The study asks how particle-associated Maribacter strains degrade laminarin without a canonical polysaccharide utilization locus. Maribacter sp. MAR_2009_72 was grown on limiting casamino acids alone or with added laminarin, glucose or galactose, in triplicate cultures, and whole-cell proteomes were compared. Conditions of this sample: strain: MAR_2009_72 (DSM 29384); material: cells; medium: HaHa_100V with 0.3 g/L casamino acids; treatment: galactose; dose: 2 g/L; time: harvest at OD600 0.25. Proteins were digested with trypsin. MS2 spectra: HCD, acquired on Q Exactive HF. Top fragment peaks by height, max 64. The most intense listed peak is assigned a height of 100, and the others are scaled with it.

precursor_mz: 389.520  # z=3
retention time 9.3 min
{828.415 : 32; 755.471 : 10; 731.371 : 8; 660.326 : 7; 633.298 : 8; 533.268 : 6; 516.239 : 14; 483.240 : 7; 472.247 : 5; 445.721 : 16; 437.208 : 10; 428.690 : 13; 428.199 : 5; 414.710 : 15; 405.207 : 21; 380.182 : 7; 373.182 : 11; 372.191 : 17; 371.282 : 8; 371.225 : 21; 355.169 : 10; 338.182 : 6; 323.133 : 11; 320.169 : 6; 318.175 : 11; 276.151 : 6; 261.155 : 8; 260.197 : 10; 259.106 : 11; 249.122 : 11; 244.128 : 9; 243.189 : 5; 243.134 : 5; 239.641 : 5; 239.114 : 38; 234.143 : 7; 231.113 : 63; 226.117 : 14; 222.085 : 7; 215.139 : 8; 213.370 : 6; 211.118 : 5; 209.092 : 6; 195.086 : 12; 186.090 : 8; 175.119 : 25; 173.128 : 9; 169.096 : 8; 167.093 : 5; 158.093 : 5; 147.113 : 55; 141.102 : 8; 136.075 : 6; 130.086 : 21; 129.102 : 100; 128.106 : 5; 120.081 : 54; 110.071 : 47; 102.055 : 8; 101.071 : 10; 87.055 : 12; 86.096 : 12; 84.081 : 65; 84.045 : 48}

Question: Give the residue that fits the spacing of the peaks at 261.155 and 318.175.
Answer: The spacing comes out at 57.020. That corresponds to glycine (G), residue mass 57.021.

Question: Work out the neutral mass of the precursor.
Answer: First m/z − 1.00728, then × 3: 1165.538 Da.

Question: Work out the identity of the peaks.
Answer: 84.045 immonium E-H2O, 84.081 immonium K-NH3, 87.055 immonium N, 101.071 immonium Q, 102.055 a1, 120.081 immonium F, 129.102 y1-H2O, 130.086 y1-NH3, 147.113 y1, 244.128 y2-NH3, 249.122 a2, 259.106 b2-H2O, 261.155 y2, 318.175 y3, 380.182 y7-NH3(2+), 405.207 y4, 437.208 y8-NH3(2+), 445.721 y8(2+), 516.239 y5-NH3, 533.268 y5

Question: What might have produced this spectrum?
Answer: EFNDKQSGNK
Confidence: 0.99

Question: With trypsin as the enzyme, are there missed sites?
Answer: It contains 1, located after K5.

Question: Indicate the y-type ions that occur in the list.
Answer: y1, y2, y3, y4, y5 and y8.